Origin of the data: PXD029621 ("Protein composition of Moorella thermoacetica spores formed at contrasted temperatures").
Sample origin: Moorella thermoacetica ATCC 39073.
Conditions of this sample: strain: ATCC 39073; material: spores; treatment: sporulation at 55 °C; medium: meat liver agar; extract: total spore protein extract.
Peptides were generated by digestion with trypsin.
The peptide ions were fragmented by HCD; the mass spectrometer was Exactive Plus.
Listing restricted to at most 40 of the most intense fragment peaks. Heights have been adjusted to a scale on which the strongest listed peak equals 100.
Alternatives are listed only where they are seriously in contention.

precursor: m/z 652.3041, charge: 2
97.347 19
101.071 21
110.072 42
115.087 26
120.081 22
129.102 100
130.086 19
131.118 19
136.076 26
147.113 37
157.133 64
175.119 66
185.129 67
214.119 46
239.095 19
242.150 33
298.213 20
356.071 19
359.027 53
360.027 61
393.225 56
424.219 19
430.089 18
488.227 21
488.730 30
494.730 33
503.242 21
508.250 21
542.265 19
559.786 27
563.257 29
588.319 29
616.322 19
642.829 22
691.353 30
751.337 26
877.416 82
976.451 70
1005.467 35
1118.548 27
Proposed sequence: VNNPQNEDAFR, probability 0.99
Mods: none
Molecular formula: C54H82N18O20
Theoretical neutral mass: 1302.5953 Da
Error: -1.2 ppm
Backbone bonds with an ion: 6 of 10
Peak identities:
m/z 101.071: immonium Q
m/z 120.081: immonium F
m/z 175.119: y1+
m/z 214.119: b2+
m/z 393.225: y3+
m/z 488.730: y8++
m/z 508.250: y4+
m/z 751.337: y6+
m/z 976.451: y8+